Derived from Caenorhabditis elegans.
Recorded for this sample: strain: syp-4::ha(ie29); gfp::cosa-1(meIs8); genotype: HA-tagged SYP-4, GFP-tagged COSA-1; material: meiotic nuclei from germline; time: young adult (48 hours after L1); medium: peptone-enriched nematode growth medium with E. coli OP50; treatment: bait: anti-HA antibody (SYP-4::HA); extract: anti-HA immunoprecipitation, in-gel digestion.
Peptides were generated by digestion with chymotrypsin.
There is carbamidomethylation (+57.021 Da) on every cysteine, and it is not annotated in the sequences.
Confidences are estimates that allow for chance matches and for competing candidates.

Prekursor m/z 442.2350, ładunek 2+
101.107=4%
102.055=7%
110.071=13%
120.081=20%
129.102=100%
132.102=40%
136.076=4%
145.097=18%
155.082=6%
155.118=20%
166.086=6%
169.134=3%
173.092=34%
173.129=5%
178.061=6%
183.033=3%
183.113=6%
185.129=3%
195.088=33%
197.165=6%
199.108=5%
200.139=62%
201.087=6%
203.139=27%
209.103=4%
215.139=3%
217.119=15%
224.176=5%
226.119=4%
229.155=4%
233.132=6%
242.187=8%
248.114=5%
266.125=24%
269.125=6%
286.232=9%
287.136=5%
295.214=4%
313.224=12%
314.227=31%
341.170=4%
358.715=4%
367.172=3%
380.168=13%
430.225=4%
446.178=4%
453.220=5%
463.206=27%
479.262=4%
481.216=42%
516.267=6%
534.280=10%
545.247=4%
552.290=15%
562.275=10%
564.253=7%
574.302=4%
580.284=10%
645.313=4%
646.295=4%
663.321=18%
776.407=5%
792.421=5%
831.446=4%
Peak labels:
132.102 y1 +L
203.139 y2 +A
195.088 b2 +GH
266.125 b3 +A
380.168 b4 +N
481.216 b5 +T
580.284 b6 +V
341.170 b7(2+) +T
185.129 y2-H2O
248.114 b3-H2O
463.206 b5-H2O
562.275 b6-H2O
663.321 b7-H2O
453.220 a5
552.290 a6
269.125 int ANT-H2O
287.136 int ANT
110.071 imm H
Putative peptide: GHANTVTAL
Probability correct: 99%
Mods: none
Formula: C37H62N12O13
Monoisotopic mass: 882.4559 Da
Explained intensity: 37%
Bonds covered: 7 of 8
Measured neutral mass: 882.455 Da
Termini: one end was not made by the enzyme